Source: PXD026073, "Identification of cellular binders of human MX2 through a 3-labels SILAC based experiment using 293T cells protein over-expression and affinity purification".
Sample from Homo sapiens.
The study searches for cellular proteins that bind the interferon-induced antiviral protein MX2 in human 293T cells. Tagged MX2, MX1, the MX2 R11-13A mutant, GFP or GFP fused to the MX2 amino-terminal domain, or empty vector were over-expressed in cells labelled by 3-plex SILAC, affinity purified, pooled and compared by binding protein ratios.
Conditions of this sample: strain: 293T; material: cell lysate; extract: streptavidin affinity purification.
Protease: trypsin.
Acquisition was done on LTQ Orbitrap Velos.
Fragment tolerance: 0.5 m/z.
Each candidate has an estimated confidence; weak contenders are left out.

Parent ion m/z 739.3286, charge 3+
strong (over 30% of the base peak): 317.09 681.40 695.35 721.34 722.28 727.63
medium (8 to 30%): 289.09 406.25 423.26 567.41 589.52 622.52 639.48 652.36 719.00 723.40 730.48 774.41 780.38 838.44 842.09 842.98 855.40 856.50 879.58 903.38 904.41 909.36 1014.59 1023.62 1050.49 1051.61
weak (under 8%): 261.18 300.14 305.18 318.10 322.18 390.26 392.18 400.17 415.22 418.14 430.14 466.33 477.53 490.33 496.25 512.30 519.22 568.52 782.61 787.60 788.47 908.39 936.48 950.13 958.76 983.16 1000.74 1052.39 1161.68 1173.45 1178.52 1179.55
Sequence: LGEDNINVVEGNEQFISASK + an iron(III) ion in place of three protons (+52.911 Da) (site open)
Probability correct: 90%
Close rivals: none in contention
From protein: Serine protease 1 (PRSS1, P00760)
Protein's organism: Bos taurus
Precursor neutral mass: 2214.964 Da
Peak labels: b3+ 300.14, y3+ 305.18, y4+ 392.18, b4+ 415.22, y6+ 652.36, y12++ 681.40, b13++ 719.00, y7+ 780.38, b8-NH3+ 838.44, b8+ 855.40, y8+ 909.36, b9-H2O+ 936.48, y18-H2O++ 1014.59, y9+ or y18++ 1023.62